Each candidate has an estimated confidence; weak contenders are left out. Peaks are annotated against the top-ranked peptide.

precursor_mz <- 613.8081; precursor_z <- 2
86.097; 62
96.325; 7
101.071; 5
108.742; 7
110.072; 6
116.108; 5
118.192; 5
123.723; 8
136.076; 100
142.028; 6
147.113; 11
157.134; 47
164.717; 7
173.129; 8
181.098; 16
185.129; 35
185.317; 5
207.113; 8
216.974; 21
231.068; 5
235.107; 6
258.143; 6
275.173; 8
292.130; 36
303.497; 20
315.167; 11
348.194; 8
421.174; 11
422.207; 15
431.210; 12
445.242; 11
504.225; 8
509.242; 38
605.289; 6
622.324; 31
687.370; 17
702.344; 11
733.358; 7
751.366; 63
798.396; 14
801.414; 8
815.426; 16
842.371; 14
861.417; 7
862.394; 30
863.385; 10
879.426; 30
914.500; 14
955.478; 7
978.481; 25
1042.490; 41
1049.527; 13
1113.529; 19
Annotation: 86.097 [L/I immonium], 101.071 [Q immonium], 136.076 [Y immonium], 147.113 [y1], 157.134 [a2], 185.129 [b2], 207.113 [AY-CO internal], 235.107 [AY internal], 258.143 [y2-NH3], 275.173 [y2], 292.130 [YQ internal], 348.194 [b3], 421.174 [YQE internal], 422.207 [y3], 431.210 [y7-H2O^2+], 445.242 [y4-CH4SO], 509.242 [y4], 605.289 [b5], 622.324 [y5], 687.370 [y6-CH4SO], 733.358 [y6-H2O], 751.366 [y6], 815.426 [y7-CH4SO], 861.417 [y7-H2O], 862.394 [y7-NH3], 879.426 [y7], 1042.490 [y8], 1049.527 [y9-CH4SO], 1113.529 [y9]
Leading candidate: LAYQELSM(ox)QK (confident, 99%)
Modified residues: oxidation on M8; Elemental formula: C53H87N13O18S; Matched intensity: 74%; Bonds covered: 9 of 9; Species: Drosophila melanogaster; Residues whose order the peaks leave open: none

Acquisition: This one is from Drosophila melanogaster. Experimental condition: material: cultured cells; medium: Schneider's Drosophila medium; time: 48 h. Digestion of the proteins employed trypsin. Spectra were acquired by HCD fragmentation; the instrument was Q Exactive HF.